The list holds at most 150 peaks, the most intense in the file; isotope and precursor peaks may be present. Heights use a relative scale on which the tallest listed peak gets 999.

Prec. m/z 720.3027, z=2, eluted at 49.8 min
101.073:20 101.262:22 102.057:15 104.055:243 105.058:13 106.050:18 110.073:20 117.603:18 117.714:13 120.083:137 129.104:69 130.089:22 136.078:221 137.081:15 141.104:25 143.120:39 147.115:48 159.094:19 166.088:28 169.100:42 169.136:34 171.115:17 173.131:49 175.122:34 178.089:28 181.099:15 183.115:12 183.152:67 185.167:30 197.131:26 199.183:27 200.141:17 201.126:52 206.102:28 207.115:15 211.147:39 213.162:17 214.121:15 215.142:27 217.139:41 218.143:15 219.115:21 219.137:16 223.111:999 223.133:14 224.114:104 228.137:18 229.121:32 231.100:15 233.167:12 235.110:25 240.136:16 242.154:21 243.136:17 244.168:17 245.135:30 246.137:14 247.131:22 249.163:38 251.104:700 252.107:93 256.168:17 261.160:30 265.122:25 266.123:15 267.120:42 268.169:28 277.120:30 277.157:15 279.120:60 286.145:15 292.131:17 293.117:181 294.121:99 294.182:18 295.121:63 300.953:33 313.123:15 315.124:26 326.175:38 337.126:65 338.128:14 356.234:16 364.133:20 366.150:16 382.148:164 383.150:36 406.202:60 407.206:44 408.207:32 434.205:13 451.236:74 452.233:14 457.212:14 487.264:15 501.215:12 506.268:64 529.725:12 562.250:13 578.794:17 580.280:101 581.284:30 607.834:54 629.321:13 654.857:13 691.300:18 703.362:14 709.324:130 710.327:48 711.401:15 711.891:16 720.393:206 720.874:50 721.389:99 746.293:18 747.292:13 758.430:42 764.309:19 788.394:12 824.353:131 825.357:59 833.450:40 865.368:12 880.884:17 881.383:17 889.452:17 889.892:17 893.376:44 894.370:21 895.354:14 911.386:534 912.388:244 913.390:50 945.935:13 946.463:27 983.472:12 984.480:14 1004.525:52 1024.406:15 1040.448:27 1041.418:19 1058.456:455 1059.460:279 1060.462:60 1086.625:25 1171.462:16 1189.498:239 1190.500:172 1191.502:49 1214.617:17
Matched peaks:
166.09 → y1
451.24 → y3
580.28 → y4
709.32 → y5
824.35 → y6
911.39 → y7
1058.46 → y8
1189.50 → y9
251.10 → b2
382.15 → b3
277.12 → y2-H2O
434.21 → y3-NH3
893.38 → y7-H2O
1040.45 → y8-H2O
364.13 → b3-H2O
223.11 → a2
207.12 → int(FS-CO)
235.11 → int(FS)
279.12 → int(MF)
102.06 → imm E
104.06 → imm M
120.08 → imm F
136.08 → imm Y
105.06 → imm M iso1
137.08 → imm Y iso1
224.11 → a2 iso1
252.11 → b2 iso1
383.15 → b3 iso1
581.28 → y4 iso1
710.33 → y5 iso1
825.36 → y6 iso1
912.39 → y7 iso1
913.39 → y7 iso2
1059.46 → y8 iso1
1060.46 → y8 iso2
1190.50 → y9 iso1
1191.50 → y9 iso2
Peptide call: SYMFSDEEREF
Reliability: high, 99%
Formula: C63H86N14O23S; Calculated mass: 1438.5711 Da; Mass error: +13.7 ppm; Neutral mass: 1438.591 Da; Residues the ladder does not order: S1-Y2, R9-E10

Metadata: Recorded for this sample: material: bacterial cells; medium: meat simulation medium; time: exponential growth phase. The proteins were cleaved with trypsin. Acquired on Q Exactive HF-X with HCD.